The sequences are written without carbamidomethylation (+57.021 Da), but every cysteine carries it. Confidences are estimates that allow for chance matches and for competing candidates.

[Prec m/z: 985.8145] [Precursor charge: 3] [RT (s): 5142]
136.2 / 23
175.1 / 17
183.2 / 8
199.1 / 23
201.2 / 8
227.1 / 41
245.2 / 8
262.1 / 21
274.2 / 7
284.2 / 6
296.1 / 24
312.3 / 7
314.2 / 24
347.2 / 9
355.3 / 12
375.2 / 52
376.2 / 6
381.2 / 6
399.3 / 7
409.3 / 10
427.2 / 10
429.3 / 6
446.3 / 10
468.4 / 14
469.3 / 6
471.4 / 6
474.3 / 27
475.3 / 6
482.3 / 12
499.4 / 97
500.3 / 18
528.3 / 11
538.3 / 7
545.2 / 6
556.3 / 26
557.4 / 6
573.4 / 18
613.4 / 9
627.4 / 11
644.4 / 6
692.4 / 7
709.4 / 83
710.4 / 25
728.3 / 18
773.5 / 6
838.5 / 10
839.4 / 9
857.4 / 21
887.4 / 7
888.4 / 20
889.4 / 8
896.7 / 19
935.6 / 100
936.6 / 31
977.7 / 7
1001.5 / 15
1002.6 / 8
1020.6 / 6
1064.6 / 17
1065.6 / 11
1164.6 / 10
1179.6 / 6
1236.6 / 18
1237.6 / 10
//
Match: M[Oxidation]NIVVAEDLYPESLEGDEPEPLPQVR
Match probability: 99%
Runners-up: none
Modifications: oxidation on M1
Monoisotopic mass: 2954.4219 Da
Cleavages seen: 18 of 25
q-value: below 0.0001
Precursor neutral mass: 2954.422 Da
Residues the ladder does not order: M1-N2, P11-E15, P21-L22, P23-Q24
Labelled peaks: {"imm Y": 136.2, "y1+": 175.1, "b2+": 262.1, "y2+": 274.2, "a3+": 347.2, "y6++": 355.3, "b3+": 375.2, "b3+ 13C": 376.2, "y8++": 468.4, "b4+": 474.3, "b4+ 13C": 475.3, "y4-NH3+": 482.3, "y4+": 499.4, "y4+ 13C": 500.3, "a5+": 545.2, "b5-NH3+": 556.3, "b5-NH3+ 13C": 557.4, "b5+": 573.4, "b6-NH3+": 627.4, "b6+": 644.4, "y6-NH3+": 692.4, "y6+": 709.4, "y6+ 13C": 710.4, "b7+": 773.5, "y7+": 838.5, "y16-H2O++": 887.4, "b8+": 888.4, "b8+ 13C": 889.4, "y16++": 896.7, "y8+": 935.6, "y8+ 13C": 936.6, "b9+": 1001.5, "b9+ 13C": 1002.6, "y9+": 1064.6, "y9+ 13C": 1065.6, "b10+": 1164.6, "y10+": 1179.6, "y11+": 1236.6, "y11+ 13C": 1237.6}

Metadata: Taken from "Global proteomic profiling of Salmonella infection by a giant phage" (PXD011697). Organism of origin: Salmonella phage SPN3US. Recorded for this sample: material: cells; medium: M9CA medium with glucose. Proteolysis: trypsin. Tandem mass spectra were obtained on Orbitrap Fusion Lumos. Fragments were measured at unit resolution, so match them within 0.5 m/z.